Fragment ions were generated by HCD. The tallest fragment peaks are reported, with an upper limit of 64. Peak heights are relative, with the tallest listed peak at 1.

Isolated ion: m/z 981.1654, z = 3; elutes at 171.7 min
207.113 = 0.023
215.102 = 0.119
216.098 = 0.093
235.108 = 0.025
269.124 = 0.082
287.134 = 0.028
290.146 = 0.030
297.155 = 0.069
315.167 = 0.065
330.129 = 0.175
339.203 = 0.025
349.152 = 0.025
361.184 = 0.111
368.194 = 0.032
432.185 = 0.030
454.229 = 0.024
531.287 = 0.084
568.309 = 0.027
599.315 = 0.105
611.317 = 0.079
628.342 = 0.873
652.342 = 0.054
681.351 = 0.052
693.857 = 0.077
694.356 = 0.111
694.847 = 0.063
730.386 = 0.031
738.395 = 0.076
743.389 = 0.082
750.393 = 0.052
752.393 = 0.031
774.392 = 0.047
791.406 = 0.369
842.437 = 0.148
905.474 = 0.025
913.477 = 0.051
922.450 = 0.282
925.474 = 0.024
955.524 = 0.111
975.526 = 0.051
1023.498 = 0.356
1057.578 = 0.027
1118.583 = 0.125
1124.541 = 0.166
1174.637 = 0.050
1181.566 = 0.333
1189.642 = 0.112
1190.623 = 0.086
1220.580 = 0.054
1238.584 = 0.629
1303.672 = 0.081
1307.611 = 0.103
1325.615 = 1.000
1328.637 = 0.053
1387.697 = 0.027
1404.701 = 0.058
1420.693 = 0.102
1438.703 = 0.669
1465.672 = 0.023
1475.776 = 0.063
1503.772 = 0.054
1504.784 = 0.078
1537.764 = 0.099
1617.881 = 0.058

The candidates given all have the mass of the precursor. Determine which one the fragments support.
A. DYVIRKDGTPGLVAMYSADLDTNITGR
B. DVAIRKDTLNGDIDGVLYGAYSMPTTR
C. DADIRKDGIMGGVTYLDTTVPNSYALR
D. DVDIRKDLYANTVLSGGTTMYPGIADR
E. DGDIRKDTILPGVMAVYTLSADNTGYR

D
Series b and y, matched ions: 1 for A, 1 for B, 1 for C, 24 for D and 0 for E.

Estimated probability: 99%
Fragment annotation:
m/z 207.113: YA-CO internal
m/z 215.102: b2
m/z 216.098: NT internal
m/z 235.108: YA internal
m/z 269.124: ANT-H2O internal
m/z 287.134: ANT internal
m/z 290.146: y2
m/z 297.155: NTV-H2O internal
m/z 315.167: NTV internal
m/z 330.129: b3
m/z 339.203: PGIA internal
m/z 349.152: YAN internal
m/z 361.184: y3
m/z 454.229: PGIAD internal
m/z 531.287: y5
m/z 599.315: b5
m/z 611.317: y6-NH3
m/z 628.342: y6
m/z 652.342: b11²⁺
m/z 693.857: b12-H2O²⁺
m/z 694.356: b12-NH3²⁺
m/z 743.389: b13-H2O²⁺
m/z 752.393: b13²⁺
m/z 791.406: y7
m/z 842.437: b7
m/z 922.450: y8
m/z 955.524: b8
m/z 1023.498: y9
m/z 1118.583: b9
m/z 1124.541: y10
m/z 1181.566: y11
m/z 1220.580: y12-H2O
m/z 1238.584: y12
m/z 1303.672: b11
m/z 1307.611: y13-H2O
m/z 1325.615: y13
m/z 1387.697: b12-NH3
m/z 1404.701: b12
m/z 1420.693: y14-H2O
m/z 1438.703: y14
m/z 1503.772: b13
m/z 1504.784: b13 iso1
m/z 1537.764: y15